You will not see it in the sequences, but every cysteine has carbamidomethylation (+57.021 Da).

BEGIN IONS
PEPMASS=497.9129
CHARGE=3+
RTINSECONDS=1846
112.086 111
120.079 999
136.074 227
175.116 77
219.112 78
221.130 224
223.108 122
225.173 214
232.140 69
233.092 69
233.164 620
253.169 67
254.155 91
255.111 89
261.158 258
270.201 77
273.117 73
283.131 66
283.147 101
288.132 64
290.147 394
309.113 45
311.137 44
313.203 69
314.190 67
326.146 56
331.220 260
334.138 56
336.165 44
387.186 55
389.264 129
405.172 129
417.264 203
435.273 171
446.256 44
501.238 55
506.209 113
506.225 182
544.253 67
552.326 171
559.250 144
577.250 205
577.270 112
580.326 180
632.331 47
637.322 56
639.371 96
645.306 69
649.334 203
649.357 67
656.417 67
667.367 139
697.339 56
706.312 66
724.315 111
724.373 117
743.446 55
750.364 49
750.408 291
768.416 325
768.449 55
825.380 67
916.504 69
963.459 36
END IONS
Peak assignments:
m/z 120.079: imm F
m/z 136.074: imm Y
m/z 175.116: y1
m/z 219.112: internal FA
m/z 233.164: internal LF-CO
m/z 253.169: b2-NH3
m/z 261.158: internal LF
m/z 273.117: y2-NH3
m/z 290.147: y2
m/z 389.264: a3
m/z 405.172: y3
m/z 417.264: b3
m/z 506.225: y4
m/z 559.250: y5-H2O
m/z 577.250: y5
m/z 580.326: b4
m/z 649.357: b5-H2O
m/z 667.367: b5
m/z 706.312: y6-H2O
m/z 724.315: y6
m/z 750.408: b6-H2O
m/z 768.416: b6
m/z 825.380: y7
Interpretation: RLFYSTFATDDR
Posterior probability: 99%
Modifications: none | Formula: C67H98N18O21 | Mass error: +1.0 ppm | Share of listed intensity explained: 58% | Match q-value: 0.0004 | Neutral mass: 1490.717 Da

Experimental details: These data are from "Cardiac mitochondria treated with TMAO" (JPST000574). Taxon: Mus musculus. Sample details: run type: fraction series; material: cardiac mitochondria; extract: SDS-PAGE in-gel tryptic digest. Digested with trypsin. The data come from TripleTOF 5600.